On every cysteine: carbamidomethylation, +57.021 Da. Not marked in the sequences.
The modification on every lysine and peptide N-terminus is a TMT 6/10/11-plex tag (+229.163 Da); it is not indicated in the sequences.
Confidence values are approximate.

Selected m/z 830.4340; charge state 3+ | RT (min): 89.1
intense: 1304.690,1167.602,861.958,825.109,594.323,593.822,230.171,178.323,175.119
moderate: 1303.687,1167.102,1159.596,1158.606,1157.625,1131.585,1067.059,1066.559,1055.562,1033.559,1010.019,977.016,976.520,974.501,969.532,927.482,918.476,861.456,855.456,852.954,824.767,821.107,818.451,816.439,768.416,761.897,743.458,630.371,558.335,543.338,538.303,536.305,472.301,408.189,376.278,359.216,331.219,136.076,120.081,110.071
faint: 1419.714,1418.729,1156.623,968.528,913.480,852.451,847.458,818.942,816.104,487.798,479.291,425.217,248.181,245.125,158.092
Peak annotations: 175.119 y1 +R, 425.217 y3 +YS, 538.303 y4 +L, 768.416 y6 +MV, 855.456 y7 +S, 968.528 y8 +L, 1055.562 y9 +S, 1156.623 y10 +T, 1303.687 y11 +F, 1418.729 y12 +D, 536.305 b8++, 593.822 b9++ +D, 861.456 b14++, 976.520 b16++ +MV, 158.092 y1-NH3, 245.125 y2-NH3, 408.189 y3-NH3, 852.451 b14-H2O++, 852.954 b14-NH3++, 918.476 b15-NH3++, 824.767 precursor-NH3+++, 120.081 Imm-F, 136.076 Imm-Y, 230.171 intact tag, 594.323 b9++ isotope, 825.109 precursor-NH3+++ isotope, 861.958 b14++ isotope, 977.016 b16++ isotope, 1157.625 y10 isotope, 1304.690 y11 isotope
Call: DLASLGREDFTSLSMVLYSR (0.99)
Modified residues: only the fixed ones
Molecular formula: C106[13C]4H178N27[15N]O35S
Calculated monoisotopic mass: 2488.2835 Da
Bond coverage: 10 of 19
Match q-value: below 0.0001
Protein: Vitamin D-binding protein (GC, Q3MHN5)
Position in protein: 31-50
Organism: Bos taurus
Residues whose order the peaks leave open: D1-E8, M15-V16, Y18-S19

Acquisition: The specimen is from Homo sapiens. Conditions of this sample: material: cultured cells. The enzyme used for digestion was trypsin. The instrument in this experiment was Orbitrap Fusion Lumos; ions were fragmented by HCD.